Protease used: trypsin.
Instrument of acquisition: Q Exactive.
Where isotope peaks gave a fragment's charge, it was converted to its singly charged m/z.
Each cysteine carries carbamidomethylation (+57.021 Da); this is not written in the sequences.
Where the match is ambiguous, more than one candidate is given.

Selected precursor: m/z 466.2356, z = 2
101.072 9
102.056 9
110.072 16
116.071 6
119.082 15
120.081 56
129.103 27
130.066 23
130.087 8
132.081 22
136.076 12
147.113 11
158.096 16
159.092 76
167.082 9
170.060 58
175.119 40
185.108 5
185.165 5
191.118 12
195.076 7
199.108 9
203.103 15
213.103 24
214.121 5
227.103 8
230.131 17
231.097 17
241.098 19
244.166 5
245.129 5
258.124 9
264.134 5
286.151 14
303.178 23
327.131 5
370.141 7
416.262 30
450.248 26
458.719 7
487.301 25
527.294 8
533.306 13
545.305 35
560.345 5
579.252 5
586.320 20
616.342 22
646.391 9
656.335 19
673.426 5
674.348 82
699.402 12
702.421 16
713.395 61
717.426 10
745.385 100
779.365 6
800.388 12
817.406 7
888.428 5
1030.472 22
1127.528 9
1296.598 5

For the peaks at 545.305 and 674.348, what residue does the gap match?
A difference of 129.043 is observed; it matches glutamate (E), residue mass 129.043.

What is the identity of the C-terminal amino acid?
R (arginine).

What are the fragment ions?
y1 +R (175.12), y2 +Q (303.18), y3 +L (416.26), y4 +E (545.31), y5 +E (674.35), y6 +A (745.39), b2 +WA (258.12), y2-NH3 (286.15), y4-H2O (527.29), y5-H2O (656.34), a2 (230.13), immonium Q (101.07), immonium E (102.06), immonium W (159.09)

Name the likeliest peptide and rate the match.
WAEELQR
Estimated confidence: 99%